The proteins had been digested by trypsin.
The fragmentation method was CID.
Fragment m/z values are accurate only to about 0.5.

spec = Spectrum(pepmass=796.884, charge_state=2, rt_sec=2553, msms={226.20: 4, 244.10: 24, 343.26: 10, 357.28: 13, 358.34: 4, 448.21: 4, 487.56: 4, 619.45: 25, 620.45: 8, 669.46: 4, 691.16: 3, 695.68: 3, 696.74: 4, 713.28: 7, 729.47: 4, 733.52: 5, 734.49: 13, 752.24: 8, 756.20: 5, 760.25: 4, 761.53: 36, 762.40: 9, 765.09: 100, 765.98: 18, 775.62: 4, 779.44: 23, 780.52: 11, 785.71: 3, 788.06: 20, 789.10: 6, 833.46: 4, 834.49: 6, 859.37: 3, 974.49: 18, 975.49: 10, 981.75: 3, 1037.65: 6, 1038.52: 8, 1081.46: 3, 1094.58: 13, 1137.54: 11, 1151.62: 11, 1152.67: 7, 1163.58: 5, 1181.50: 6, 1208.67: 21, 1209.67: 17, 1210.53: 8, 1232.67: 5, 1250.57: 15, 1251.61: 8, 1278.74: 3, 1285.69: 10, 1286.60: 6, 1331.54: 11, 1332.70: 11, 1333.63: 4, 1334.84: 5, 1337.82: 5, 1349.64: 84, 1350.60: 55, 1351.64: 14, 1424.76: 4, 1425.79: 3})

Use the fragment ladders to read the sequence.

The precursor is at m/z 796.884, its charge is 2+, and its neutral mass is 1591.753 Da.

Series: y; read from: C-terminus; start: water plus a proton (19.018):
y2 244.10: +225.08 = a gap (could be K/Q + P, in either order)
y3 343.26: +99.16 = V
y5 619.45: +276.19 = a gap (could be E + F, or E + M(+15.99), or L/I + Y, in either order)
y6 734.49: +115.04 = D
y7 833.46: +98.97 = V
y9 1037.65: +204.19 = a gap (could be C + T, or F + G, or G + M(+15.99), in either order)
y10 1094.58: +56.93 = G
y11 1151.62: +57.04 = G
y12 1208.67: +57.05 = G
y13 1337.82: +129.15 = E
y14 1424.76: +86.94 = S
Final y -> MH+: 168.00 = a gap (could be A + P, in either order)

b ladder, read from the N-terminal end, beginning with a proton (1.007):
b(n) 760.25: +759.24 = an unassigned stretch
b(n) 859.37: +99.12 = V
b(n) 974.49: +115.12 = D
b(n) 1137.54: +163.05 = Y
b(n) 1250.57: +113.03 = L/I
b(n) 1349.64: +99.07 = V
End of the b ladder to MH+ - H2O: 225.11 = a gap (could be K/Q + P, in either order)

From these steps alone: {168.00}SEGGG{204.19}VDYLV{225.08}. I and L are not distinguished.

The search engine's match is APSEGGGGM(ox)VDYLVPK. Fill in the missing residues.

AP accounts for the 168.00 gap (calc. 168.090).
GM(ox) accounts for the 204.19 gap (calc. 204.057).
PK accounts for the 225.08 gap (calc. 225.148).
Whole peptide: calculated 1591.755 Da, measured 1591.753.

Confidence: 99%
Interpreted peaks: 226.20 is y2-H2O | 244.10 is y2 | 343.26 is y3 | 357.28 is a4 | 619.45 is y5 | 620.45 is y5 M+1 | 669.46 is y13++ | 734.49 is y6 | 760.25 is b9 | 761.53 is y15++ | 788.06 is precursor-H2O++ | 833.46 is y7 | 859.37 is b10 | 974.49 is b11 | 975.49 is b11 M+1 | 1037.65 is y9 | 1094.58 is y10 | 1137.54 is b12 | 1151.62 is y11 | 1152.67 is y11 M+1 | 1208.67 is y12 | 1209.67 is y12 M+1 | 1232.67 is b13-H2O | 1250.57 is b13 | 1251.61 is b13 M+1 | 1331.54 is b14-H2O | 1332.70 is b14-H2O M+1 | 1337.82 is y13 | 1349.64 is b14 | 1350.60 is b14 M+1 | 1424.76 is y14 | 1425.79 is y14 M+1